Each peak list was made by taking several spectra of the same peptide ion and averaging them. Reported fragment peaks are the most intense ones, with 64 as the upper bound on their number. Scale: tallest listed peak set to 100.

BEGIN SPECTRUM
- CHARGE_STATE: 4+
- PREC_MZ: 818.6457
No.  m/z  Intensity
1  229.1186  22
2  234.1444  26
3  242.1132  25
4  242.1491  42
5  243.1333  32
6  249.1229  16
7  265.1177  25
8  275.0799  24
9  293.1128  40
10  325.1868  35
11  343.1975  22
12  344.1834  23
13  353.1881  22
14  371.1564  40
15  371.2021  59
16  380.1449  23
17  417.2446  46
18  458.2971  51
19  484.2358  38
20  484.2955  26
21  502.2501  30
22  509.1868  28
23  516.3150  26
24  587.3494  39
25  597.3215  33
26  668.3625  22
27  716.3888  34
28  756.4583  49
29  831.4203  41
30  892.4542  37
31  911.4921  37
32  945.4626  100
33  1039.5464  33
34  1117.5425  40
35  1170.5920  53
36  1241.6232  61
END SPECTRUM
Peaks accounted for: {"y2": 234.1444, "y3": 371.2021, "y8": 911.4921, "y9": 1039.5464, "y10": 1170.5920, "y11": 1241.6232, "b5": 502.2501, "y3-H2O": 353.1881, "b3-H2O": 242.1132, "b4-H2O": 371.1564, "b5-H2O": 484.2358, "b6-H2O": 597.3215, "b7-H2O": 668.3625, "b8-H2O": 831.4203, "int(GLA)": 242.1491, "int(EL)": 243.1333, "int(C[+57.0215]N)": 275.0799, "int(TEL)": 344.1834, "int(AYC[+57.0215]N)": 509.1868}
Putative IDs:
- SATELLAYC[+57.0215]NETGYSLSGLAMQNELALHSK	fairly confident
Explained intensity: 51%
Bond coverage: 7 of 29
Protein match: L-serine dehydratase 1 (sdaA, P16095)
Protein's organism: Escherichia coli
Residues whose order the peaks leave open: S1-L5, L6-L19, N23-L27, S29-K30

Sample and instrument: The sample comes from Escherichia coli. Precursor fragmentation: HCD.